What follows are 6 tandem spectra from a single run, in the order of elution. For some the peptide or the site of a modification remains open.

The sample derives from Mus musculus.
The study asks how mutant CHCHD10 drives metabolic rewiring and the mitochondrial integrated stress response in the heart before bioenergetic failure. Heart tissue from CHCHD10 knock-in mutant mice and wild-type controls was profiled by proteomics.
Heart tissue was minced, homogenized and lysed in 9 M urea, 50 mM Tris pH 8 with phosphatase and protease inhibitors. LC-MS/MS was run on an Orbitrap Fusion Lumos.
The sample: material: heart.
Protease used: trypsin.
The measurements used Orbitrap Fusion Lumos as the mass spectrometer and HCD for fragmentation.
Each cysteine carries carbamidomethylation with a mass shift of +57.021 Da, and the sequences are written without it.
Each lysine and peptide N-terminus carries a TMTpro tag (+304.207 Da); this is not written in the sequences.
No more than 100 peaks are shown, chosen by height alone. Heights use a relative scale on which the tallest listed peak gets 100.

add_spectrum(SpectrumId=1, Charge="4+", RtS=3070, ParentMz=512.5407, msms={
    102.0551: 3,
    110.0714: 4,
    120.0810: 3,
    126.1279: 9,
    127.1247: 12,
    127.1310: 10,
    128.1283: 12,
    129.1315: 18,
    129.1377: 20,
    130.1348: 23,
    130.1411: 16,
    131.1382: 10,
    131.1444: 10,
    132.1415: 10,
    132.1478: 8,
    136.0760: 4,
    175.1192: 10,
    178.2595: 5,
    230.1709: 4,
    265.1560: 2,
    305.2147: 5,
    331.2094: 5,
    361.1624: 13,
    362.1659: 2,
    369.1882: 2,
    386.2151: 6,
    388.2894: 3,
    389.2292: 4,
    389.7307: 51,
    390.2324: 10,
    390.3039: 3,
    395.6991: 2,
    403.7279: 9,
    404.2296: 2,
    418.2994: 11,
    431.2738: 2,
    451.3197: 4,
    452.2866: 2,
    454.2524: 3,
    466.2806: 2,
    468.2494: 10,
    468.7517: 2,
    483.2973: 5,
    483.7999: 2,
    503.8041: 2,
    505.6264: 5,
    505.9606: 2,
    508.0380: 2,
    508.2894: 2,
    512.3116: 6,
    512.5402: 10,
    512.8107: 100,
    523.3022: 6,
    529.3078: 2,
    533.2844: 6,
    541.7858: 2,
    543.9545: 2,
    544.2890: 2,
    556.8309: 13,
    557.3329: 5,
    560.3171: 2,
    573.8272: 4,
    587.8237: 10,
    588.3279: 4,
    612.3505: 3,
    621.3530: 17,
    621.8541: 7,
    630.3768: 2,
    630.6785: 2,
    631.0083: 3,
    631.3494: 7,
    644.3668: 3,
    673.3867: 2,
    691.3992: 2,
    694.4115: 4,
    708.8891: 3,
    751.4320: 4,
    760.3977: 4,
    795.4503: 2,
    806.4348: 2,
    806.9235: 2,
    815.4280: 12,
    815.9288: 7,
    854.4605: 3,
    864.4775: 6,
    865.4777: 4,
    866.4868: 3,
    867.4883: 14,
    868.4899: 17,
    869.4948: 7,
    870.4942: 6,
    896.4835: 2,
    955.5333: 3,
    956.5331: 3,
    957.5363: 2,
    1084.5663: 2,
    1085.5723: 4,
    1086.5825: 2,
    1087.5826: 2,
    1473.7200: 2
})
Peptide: none found

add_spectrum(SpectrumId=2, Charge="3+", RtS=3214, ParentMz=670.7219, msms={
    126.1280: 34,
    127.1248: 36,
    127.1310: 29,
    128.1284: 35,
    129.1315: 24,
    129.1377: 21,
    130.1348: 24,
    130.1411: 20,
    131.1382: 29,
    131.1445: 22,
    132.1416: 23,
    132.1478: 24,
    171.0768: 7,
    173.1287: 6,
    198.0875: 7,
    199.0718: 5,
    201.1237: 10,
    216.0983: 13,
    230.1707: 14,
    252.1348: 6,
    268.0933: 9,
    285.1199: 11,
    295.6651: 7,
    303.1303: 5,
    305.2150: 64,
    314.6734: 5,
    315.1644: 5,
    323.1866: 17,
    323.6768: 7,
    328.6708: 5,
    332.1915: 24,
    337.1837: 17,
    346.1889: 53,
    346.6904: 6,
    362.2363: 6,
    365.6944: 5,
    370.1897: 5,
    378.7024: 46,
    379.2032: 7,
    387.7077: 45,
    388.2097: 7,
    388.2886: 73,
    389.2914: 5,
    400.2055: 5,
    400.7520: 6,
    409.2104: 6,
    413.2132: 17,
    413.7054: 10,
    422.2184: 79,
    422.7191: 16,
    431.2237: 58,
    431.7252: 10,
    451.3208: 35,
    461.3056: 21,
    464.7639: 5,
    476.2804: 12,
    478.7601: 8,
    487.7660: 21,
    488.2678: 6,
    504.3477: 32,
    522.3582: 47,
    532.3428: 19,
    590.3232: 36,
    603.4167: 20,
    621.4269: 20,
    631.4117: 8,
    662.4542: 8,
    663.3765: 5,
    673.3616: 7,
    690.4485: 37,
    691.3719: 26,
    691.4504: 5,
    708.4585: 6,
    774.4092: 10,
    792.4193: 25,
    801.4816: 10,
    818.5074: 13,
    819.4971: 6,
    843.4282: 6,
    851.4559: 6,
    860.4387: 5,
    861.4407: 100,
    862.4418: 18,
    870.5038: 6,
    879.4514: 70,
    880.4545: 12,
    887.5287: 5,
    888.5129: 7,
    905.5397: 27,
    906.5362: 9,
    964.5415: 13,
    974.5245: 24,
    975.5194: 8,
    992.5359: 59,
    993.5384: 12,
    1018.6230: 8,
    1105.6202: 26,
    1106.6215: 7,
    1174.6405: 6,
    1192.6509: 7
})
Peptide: GNNTTSLLSQS[Dehydrated]VAK (prob. 0.90)
Precursor mass error: +1.8 ppm
Species: Mus musculus
Labelled peaks: 126.13 -> reporter ion; 127.12 -> reporter ion; 127.13 -> reporter ion; 128.13 -> reporter ion; 129.13 -> reporter ion; 129.14 -> reporter ion; 130.13 -> reporter ion; 130.14 -> reporter ion; 131.14 -> reporter ion; 131.14 -> reporter ion; 132.14 -> reporter ion; 132.15 -> reporter ion; 173.13 -> internal SL-CO; 198.09 -> internal QS[Dehydrated]; 201.12 -> internal SL; 216.10 -> internal NT; 285.12 -> internal SQS[Dehydrated]; 305.22 -> whole tag; 362.24 -> b1; 400.75 -> y5-H2O++; 451.32 -> y1; 476.28 -> b2; 504.35 -> y2-H2O; 522.36 -> y2; 590.32 -> b3; 603.42 -> y3-H2O; 621.43 -> y3; 663.38 -> a4; 673.36 -> b4-H2O; 690.45 -> y4; 691.37 -> b4; 691.45 -> y4 iso1; 774.41 -> b5-H2O; 792.42 -> b5; 801.48 -> y5-NH3; 818.51 -> y5; 851.46 -> a6; 861.44 -> b6-H2O; 862.44 -> b6-H2O iso1; 879.45 -> b6; 880.45 -> b6 iso1; 887.53 -> y6-H2O; 888.51 -> y6-NH3; 905.54 -> y6; 906.54 -> y6 iso1; 964.54 -> a7; 974.52 -> b7-H2O; 975.52 -> b7-H2O iso1; 992.54 -> b7; 993.54 -> b7 iso1; 1018.62 -> y7; 1105.62 -> b8; 1106.62 -> b8 iso1; 1174.64 -> b9-H2O; 1192.65 -> b9

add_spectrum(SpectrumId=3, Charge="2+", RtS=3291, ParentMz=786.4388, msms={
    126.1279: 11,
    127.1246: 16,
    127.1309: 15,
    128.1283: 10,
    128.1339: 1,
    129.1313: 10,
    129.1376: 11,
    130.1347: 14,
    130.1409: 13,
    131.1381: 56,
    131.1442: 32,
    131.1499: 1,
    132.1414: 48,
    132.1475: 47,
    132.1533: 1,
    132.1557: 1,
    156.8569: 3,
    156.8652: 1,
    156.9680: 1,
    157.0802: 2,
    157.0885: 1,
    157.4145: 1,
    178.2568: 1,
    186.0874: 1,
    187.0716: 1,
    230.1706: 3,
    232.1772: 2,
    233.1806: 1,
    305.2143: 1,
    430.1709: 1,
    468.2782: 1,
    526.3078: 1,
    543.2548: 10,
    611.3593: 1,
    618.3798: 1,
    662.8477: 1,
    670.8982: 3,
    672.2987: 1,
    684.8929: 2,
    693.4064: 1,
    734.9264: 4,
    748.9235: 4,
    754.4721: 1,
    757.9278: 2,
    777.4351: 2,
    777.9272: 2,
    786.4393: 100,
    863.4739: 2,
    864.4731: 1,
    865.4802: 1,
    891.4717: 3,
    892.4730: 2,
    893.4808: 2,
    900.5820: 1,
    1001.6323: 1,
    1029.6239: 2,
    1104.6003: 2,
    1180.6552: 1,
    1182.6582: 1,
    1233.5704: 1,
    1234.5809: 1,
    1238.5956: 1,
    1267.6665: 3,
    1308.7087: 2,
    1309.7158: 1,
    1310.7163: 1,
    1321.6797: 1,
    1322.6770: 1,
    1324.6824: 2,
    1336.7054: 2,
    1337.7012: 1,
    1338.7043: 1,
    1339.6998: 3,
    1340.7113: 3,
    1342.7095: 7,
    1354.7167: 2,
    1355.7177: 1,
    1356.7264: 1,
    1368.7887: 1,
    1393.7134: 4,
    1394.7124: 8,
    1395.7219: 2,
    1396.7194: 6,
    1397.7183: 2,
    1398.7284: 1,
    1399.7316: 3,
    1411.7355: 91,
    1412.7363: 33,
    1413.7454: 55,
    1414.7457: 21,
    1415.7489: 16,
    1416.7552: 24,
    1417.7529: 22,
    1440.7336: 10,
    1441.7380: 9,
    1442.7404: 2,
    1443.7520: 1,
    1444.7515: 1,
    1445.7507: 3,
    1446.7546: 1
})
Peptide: none found

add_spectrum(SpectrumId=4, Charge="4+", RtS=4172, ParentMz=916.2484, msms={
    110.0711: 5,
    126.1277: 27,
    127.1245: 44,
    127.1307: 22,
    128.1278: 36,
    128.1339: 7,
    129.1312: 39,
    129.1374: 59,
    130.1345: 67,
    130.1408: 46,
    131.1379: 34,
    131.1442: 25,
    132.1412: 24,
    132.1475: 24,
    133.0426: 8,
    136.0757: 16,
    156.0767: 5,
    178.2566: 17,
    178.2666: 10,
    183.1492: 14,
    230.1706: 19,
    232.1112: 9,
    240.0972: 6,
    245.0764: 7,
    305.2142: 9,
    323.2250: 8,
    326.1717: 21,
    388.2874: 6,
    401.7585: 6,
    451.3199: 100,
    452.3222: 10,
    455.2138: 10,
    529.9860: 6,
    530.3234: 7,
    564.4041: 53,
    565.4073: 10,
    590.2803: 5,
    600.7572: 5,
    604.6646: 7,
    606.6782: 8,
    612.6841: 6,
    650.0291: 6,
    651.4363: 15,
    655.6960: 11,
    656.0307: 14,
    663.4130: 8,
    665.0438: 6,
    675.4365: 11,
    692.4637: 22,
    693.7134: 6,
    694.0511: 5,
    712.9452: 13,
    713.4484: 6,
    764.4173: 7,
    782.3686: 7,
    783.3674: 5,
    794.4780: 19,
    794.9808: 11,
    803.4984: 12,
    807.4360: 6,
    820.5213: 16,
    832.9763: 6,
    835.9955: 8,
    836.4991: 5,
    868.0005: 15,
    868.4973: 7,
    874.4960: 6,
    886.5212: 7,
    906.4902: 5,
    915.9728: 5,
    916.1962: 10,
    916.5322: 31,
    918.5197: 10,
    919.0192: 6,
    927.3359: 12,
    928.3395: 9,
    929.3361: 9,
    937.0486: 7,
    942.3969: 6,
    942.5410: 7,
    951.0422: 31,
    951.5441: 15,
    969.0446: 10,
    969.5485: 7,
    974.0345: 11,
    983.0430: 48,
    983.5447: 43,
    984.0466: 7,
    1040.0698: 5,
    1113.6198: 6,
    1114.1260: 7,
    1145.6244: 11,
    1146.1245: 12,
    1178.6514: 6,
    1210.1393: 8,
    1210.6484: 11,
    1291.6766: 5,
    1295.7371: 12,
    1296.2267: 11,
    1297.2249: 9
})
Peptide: KRGFEVVYM[Oxidation]TEPIDEYCVQQLK selected as M+1 (prob. 0.99)
Species: Mus musculus
Labelled peaks: 126.13 -> reporter ion; 127.12 -> reporter ion; 127.13 -> reporter ion; 128.13 -> reporter ion; 128.13 -> reporter ion; 129.13 -> reporter ion; 129.14 -> reporter ion; 130.13 -> reporter ion; 130.14 -> reporter ion; 131.14 -> reporter ion; 131.14 -> reporter ion; 132.14 -> reporter ion; 132.15 -> reporter ion; 133.04 -> immonium C(cam); 136.08 -> immonium Y; 245.08 -> internal DE; 305.21 -> whole tag; 326.17 -> internal PID; 451.32 -> y1; 452.32 -> y1 iso1; 455.21 -> internal EPID; 529.99 -> b8+++; 530.32 -> b8+++ iso1; 564.40 -> y2; 565.41 -> y2 iso1; 612.68 -> b10+++; 655.70 -> b11+++; 656.03 -> b11+++ iso1; 663.41 -> b6++; 675.44 -> y3-NH3; 692.46 -> y3; 712.95 -> b7++; 713.45 -> b7++ iso1; 794.48 -> b8++; 794.98 -> b8++ iso1; 803.50 -> y4-NH3; 820.52 -> y4; 868.00 -> b9++; 868.50 -> b9++ iso1; 918.52 -> b10++; 919.02 -> b10++ iso1; 974.03 -> b11-H2O++; 983.04 -> b11++; 983.54 -> b11++ iso1; 984.05 -> b11++ iso2; 1145.62 -> b14++; 1146.12 -> b14++ iso1; 1210.14 -> b15++; 1210.65 -> b15++ iso1; 1291.68 -> b16++

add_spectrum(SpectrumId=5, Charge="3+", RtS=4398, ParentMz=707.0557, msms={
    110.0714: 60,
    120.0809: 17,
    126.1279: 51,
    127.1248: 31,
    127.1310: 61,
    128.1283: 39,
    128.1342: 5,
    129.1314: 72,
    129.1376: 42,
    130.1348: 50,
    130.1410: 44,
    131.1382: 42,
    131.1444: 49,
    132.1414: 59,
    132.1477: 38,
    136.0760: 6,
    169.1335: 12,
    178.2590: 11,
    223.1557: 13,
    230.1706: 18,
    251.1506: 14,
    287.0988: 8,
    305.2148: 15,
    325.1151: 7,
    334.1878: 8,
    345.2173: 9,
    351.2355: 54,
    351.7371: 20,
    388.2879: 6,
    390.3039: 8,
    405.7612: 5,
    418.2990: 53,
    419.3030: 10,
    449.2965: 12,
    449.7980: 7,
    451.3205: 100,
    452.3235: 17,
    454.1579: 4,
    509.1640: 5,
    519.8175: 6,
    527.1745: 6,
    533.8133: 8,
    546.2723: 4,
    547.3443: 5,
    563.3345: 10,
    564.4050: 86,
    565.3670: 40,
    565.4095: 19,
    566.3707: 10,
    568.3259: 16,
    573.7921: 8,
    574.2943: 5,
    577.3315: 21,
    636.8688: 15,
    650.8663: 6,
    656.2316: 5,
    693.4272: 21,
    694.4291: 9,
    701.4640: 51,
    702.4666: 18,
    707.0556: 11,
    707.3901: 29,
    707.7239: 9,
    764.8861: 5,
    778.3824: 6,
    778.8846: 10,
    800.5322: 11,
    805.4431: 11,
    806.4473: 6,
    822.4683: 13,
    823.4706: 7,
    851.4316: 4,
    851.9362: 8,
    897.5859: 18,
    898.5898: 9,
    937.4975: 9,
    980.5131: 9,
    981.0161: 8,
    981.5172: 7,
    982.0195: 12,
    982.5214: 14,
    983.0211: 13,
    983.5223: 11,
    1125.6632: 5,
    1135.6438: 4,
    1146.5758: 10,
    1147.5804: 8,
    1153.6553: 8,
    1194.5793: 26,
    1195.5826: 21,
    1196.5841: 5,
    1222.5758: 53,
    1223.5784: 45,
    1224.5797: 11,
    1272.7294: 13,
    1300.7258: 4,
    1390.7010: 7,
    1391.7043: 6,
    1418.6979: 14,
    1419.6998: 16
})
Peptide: LFQEDN[Ammonia-loss]GMPVHLK (prob. 0.75)
Labelled peaks: 110.07 -> immonium H; 120.08 -> immonium F; 126.13 -> reporter ion; 127.12 -> reporter ion; 127.13 -> reporter ion; 128.13 -> reporter ion; 128.13 -> reporter ion; 129.13 -> reporter ion; 129.14 -> reporter ion; 130.13 -> reporter ion; 130.14 -> reporter ion; 131.14 -> reporter ion; 131.14 -> reporter ion; 132.14 -> reporter ion; 132.15 -> reporter ion; 223.16 -> internal HL-CO; 251.15 -> internal HL; 305.21 -> whole tag; 334.19 -> internal PVH; 351.24 -> y3++; 351.74 -> y3++ iso1; 390.30 -> a1; 418.30 -> b1; 419.30 -> b1 iso1; 449.30 -> y5++; 449.80 -> y5++ iso1; 451.32 -> y1; 452.32 -> y1 iso1; 564.41 -> y2; 565.37 -> b2; 565.41 -> y2 iso1; 566.37 -> b2 iso1; 693.43 -> b3; 694.43 -> b3 iso1; 701.46 -> y3; 702.47 -> y3 iso1; 707.06 -> precursor+++; 778.38 -> b11++; 778.88 -> b11++ iso1; 800.53 -> y4; 805.44 -> b4-NH3; 806.45 -> b4-NH3 iso1; 822.47 -> b4; 823.47 -> b4 iso1; 851.43 -> y12++; 851.94 -> y12++ iso1; 897.59 -> y5; 898.59 -> y5 iso1; 937.50 -> b5; 1194.58 -> a8; 1195.58 -> a8 iso1; 1196.58 -> a8 iso2; 1222.58 -> b8; 1223.58 -> b8 iso1; 1224.58 -> b8 iso2; 1390.70 -> a10; 1391.70 -> a10 iso1; 1418.70 -> b10; 1419.70 -> b10 iso1

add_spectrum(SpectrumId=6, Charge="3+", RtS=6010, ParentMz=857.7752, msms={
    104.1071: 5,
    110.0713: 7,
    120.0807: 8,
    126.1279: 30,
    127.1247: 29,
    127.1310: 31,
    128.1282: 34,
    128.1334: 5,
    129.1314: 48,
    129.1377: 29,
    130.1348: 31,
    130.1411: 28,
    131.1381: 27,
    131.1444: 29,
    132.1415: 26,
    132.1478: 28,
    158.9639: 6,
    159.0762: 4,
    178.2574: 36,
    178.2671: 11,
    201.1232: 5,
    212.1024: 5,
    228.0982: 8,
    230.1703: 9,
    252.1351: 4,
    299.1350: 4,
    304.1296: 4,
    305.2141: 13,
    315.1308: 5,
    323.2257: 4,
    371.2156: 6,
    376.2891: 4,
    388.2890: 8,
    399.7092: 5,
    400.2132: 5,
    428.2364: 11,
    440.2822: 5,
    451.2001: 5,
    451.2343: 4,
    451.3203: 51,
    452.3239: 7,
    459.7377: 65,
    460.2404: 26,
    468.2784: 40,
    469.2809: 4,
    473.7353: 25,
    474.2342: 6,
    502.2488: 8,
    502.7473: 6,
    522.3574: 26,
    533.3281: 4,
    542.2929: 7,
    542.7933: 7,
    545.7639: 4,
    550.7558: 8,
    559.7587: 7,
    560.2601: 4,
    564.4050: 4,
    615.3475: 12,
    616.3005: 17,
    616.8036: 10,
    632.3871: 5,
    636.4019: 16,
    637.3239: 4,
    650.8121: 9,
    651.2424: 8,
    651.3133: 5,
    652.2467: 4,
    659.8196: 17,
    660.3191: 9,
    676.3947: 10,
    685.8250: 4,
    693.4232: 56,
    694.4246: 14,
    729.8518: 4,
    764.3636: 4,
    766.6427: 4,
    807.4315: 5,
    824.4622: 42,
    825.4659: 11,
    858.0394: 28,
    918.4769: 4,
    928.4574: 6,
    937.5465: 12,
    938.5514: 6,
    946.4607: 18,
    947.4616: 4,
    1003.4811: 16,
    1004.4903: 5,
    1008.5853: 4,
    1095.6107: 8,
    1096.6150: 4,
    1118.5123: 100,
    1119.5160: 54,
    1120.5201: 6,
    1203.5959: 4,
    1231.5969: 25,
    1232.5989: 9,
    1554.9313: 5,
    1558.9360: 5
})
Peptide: YFD[Dehydrated]SFGDLSSASAIMGNAK (prob. 0.60) or YFDS[Dehydrated]FGDLSSASAIMGNAK (prob. 0.30)
The fragments leave the site open.
Labelled peaks for the first candidate: 120.08 -> immonium F; 126.13 -> reporter ion; 127.12 -> reporter ion; 127.13 -> reporter ion; 128.13 -> reporter ion; 128.13 -> reporter ion; 129.13 -> reporter ion; 129.14 -> reporter ion; 130.13 -> reporter ion; 130.14 -> reporter ion; 131.14 -> reporter ion; 131.14 -> reporter ion; 132.14 -> reporter ion; 132.15 -> reporter ion; 159.08 -> internal SA; 201.12 -> internal LS; 305.21 -> whole tag; 440.28 -> a1; 451.32 -> y1; 452.32 -> y1 iso1; 468.28 -> b1; 469.28 -> b1 iso1; 522.36 -> y2; 615.35 -> b2; 636.40 -> y3; 676.39 -> y4-NH3; 693.42 -> y4; 694.42 -> y4 iso1; 807.43 -> y5-NH3; 824.46 -> y5; 825.47 -> y5 iso1; 928.46 -> b5-H2O; 937.55 -> y6; 938.55 -> y6 iso1; 946.46 -> b5; 947.46 -> b5 iso1; 1003.48 -> b6; 1004.49 -> b6 iso1; 1008.59 -> y7; 1095.61 -> y8; 1096.62 -> y8 iso1; 1118.51 -> b7; 1119.52 -> b7 iso1; 1120.52 -> b7 iso2; 1203.60 -> a8; 1231.60 -> b8; 1232.60 -> b8 iso1